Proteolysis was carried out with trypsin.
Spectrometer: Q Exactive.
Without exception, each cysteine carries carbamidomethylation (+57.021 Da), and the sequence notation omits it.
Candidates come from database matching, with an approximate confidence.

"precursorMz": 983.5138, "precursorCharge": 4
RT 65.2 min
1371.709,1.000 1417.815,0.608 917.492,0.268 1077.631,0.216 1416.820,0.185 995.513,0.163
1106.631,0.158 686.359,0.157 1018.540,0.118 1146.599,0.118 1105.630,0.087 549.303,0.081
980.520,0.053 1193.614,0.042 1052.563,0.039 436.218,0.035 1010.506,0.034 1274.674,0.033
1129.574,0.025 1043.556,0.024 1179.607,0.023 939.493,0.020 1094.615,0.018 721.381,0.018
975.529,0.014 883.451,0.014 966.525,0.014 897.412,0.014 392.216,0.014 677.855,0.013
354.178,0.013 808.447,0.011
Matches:
1) GPSPSCPTILKPDLMGPGALILASWPQQTPVTEVTSGK (strong, 90%)
Calculated monoisotopic mass: 3930.0271 Da; Precursor error: -0.3 ppm; Bonds covered: 7 of 37; Measured neutral mass: 3930.026 Da; Order not shown by the fragments: G1-I9, L10-L20, I21-W25, P26-Q27, P30-V34, T35-K38
Fragment assignments: 392.216 -> y4, 917.492 -> y9, 1018.540 -> y10, 1146.599 -> y11, 1371.709 -> y13, 686.359 -> y13²⁺, 897.412 -> b9, 995.513 -> b20²⁺, 1129.574 -> y11-NH3, 354.178 -> internal PQQ